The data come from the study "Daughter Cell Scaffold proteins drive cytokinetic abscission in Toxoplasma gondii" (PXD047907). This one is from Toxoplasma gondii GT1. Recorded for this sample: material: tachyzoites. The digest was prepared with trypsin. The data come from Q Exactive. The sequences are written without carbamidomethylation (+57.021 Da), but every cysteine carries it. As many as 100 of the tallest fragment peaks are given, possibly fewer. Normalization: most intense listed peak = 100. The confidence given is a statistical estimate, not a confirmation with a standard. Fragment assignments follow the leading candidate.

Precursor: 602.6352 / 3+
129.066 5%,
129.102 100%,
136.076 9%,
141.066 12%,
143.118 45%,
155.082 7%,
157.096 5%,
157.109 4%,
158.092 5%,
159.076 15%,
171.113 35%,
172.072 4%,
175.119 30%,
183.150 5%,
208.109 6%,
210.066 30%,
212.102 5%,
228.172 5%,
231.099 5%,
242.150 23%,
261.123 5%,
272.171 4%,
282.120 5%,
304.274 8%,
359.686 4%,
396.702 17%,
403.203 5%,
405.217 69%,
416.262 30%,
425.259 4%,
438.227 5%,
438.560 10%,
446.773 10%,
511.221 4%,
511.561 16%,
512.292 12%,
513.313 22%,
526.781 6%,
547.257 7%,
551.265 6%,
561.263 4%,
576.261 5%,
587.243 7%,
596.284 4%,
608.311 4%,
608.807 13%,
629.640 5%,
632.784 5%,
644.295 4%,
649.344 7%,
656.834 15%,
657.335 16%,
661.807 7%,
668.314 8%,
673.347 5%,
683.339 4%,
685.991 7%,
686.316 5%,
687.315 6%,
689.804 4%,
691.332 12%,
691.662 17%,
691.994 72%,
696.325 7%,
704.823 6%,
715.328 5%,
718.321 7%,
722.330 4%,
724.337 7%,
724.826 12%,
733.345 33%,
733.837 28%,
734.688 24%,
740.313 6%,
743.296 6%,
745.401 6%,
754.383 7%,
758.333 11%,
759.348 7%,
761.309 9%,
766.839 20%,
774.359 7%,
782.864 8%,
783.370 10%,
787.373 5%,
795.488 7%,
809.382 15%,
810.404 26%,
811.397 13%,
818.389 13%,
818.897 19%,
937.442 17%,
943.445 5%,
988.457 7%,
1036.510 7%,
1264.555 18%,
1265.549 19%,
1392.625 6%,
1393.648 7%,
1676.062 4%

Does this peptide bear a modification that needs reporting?
No, there is none to report.

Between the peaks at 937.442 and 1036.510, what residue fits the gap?
The match is valine (V): gap 99.068, residue mass 99.068.

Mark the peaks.
143.118 = a2 | 157.109 = y1-H2O | 158.092 = y1-NH3 | 171.113 = b2 | 175.119 = y1 | 242.150 = b3 | 425.259 = y3 | 512.292 = y4 | 649.344 = y5 | 696.325 = y12-NH3 2+ | 704.823 = y12 2+ | 724.337 = y13-H2O 2+ | 724.826 = y13-NH3 2+ | 733.345 = y13 2+ | 774.359 = y14-NH3 2+ | 782.864 = y14 2+ | 783.370 = y14 2+ isotope | 809.382 = y6 | 818.389 = y15 2+ | 818.897 = y15 2+ isotope | 937.442 = y7 | 1036.510 = y8

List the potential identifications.
AVAVGSGNNVQCHSHLR
Match probability: 99%